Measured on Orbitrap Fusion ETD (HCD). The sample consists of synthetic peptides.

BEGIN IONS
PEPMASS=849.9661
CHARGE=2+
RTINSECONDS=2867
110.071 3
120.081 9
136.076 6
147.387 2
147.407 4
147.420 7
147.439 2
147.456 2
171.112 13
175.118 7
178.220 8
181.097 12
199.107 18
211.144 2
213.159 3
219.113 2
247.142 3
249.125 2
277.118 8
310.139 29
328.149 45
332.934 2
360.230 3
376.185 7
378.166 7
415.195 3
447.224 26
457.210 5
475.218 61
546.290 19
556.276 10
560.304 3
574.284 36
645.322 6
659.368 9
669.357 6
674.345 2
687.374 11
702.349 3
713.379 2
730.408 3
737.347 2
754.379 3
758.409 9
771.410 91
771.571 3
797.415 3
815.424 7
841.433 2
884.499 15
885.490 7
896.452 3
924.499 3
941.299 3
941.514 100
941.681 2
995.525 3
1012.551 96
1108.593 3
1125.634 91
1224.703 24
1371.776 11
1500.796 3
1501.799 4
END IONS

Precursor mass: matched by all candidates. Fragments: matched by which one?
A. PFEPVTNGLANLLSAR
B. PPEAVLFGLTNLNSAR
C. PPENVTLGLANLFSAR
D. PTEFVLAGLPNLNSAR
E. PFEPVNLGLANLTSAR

D.

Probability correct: 0.99
Explained peaks:
120.081 → F immonium
171.112 → a2
175.118 → y1
181.097 → b2-H2O
199.107 → b2
211.144 → int. LP
213.159 → int. VL
247.142 → int. FV
249.125 → int. EF-CO
277.118 → int. EF
310.139 → b3-H2O
328.149 → b3
360.230 → int. FVL
376.185 → int. EFV
378.166 → int. TEF
447.224 → y4
457.210 → b4-H2O
475.218 → b4
546.290 → a5
556.276 → b5-H2O
560.304 → y5
574.284 → b5
659.368 → a6
669.357 → b6-H2O
674.345 → y6
687.374 → b6
730.408 → a7
754.379 → y7-NH3
758.409 → b7
771.410 → y7
797.415 → b8-H2O
815.424 → b8
841.433 → prec-NH3++
884.499 → y8
885.490 → y8 13C
924.499 → y9-NH3
941.514 → y9
995.525 → y10-NH3
1012.551 → y10
1108.593 → y11-NH3
1125.634 → y11
1224.703 → y12
1371.776 → y13
1500.796 → y14
1501.799 → y14 13C